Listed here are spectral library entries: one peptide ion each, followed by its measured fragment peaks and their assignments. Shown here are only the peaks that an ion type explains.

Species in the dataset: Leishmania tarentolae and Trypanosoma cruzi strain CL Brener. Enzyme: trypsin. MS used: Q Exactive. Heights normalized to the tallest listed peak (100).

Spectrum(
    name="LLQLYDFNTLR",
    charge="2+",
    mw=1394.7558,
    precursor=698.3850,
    mz_values=[101.07, 120.08, 136.08, 175.12, 199.18, 227.18, 355.23, 503.29, 576.29, 650.36, 765.39, 928.45, 1041.54, 1169.60],
    intensity_values=[45, 5, 15, 15, 51, 29, 47, 5, 27, 46, 51, 100, 72, 38],
    ann=["imm. Q", "imm. F", "imm. Y", "y1+", "a2+", "b2+", "b3+", "y4+", "y9-H2O++", "y5+", "y6+", "y7+", "y8+", "y9+"]
)
Estimated probability: 0.99

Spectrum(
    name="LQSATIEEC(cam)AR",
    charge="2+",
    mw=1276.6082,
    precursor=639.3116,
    mz_values=[225.12, 242.15, 535.23, 664.27, 777.36, 878.40, 949.44, 1036.48],
    intensity_values=[17, 39, 8, 24, 23, 29, 19, 100],
    ann=["b2-NH3+", "b2+", "y4+", "y5+", "y6+", "y7+", "y8+", "y9+"]
)
Estimated probability: 0.99

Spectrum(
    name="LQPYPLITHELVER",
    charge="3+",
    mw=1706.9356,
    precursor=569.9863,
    mz_values=[136.08, 175.12, 225.12, 242.15, 471.26, 498.78, 555.32, 603.84, 645.35, 685.38, 685.88, 733.91, 782.42, 883.46, 996.55, 1109.62, 1206.68],
    intensity_values=[8, 5, 20, 37, 4, 16, 7, 100, 6, 14, 14, 12, 16, 44, 26, 7, 38],
    ann=["imm. Y", "y1+", "b2-NH3+", "b2+", "int PYPL", "y8++", "y9++", "y10++", "y5+", "y11++", "y11++ isotope", "y12++", "y6+", "y7+", "y8+", "y9+", "y10+"]
)
Estimated probability: 0.99

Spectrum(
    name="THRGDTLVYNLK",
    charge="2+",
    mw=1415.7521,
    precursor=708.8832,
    mz_values=[129.10, 130.09, 136.08, 147.11, 200.14, 228.13, 239.12, 242.19, 260.20, 278.11, 357.21, 374.24, 377.20, 391.20, 395.22, 440.74, 520.28, 522.27, 537.31, 567.27, 579.29, 635.83, 699.88, 700.37, 781.40, 850.50, 852.47, 863.44, 880.47, 1015.53, 1022.56, 1043.53, 1157.57, 1242.66, 1270.66],
    intensity_values=[31, 17, 35, 46, 5, 4, 3, 5, 46, 22, 14, 29, 4, 26, 9, 59, 14, 54, 37, 19, 59, 21, 11, 26, 28, 6, 26, 4, 100, 17, 3, 45, 59, 22, 22],
    ann=["y1-H2O+", "y1-NH3+", "imm. Y", "y1+", "int NL-CO", "int NL", "b2+", "y2-H2O+", "y2+", "int YN", "y3-NH3+", "y3+", "b3-H2O+", "b7++", "b3+", "b8++", "y4-NH3+", "b9++", "y4+", "b5+", "b10++", "b11++", "parent-H2O++", "parent-NH3++", "b7+", "y7+", "a8+", "b8-NH3+", "b8+", "a9+", "y9+", "b9+", "b10+", "a11+", "b11+"]
)
Estimated probability: 0.99

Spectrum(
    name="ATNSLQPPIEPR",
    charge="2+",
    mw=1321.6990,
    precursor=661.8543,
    mz_values=[173.09, 175.12, 272.17, 356.16, 374.17, 469.24, 708.41, 836.46],
    intensity_values=[4, 6, 17, 7, 5, 5, 100, 32],
    ann=["b2+", "y1+", "y2+", "b4-H2O+", "b4+", "b5-H2O+", "y6+", "y7+"]
)
Estimated probability: 0.99

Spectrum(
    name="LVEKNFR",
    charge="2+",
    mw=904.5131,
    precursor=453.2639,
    mz_values=[72.08, 84.05, 84.08, 86.10, 87.06, 102.06, 175.12, 185.17, 213.16, 322.19, 338.18, 347.19, 396.72, 436.23, 564.33, 675.36, 693.37, 792.44],
    intensity_values=[31, 2, 3, 83, 2, 3, 3, 100, 33, 2, 19, 10, 27, 13, 24, 3, 58, 4],
    ann=["imm. V", "imm. E-H2O", "imm. K-NH3", "imm. L/I", "imm. N", "imm. E", "y1+", "a2+", "b2+", "y2+", "y5-H2O++", "y5++", "y6++", "y3+", "y4+", "y5-H2O+", "y5+", "y6+"]
)
Estimated probability: 0.99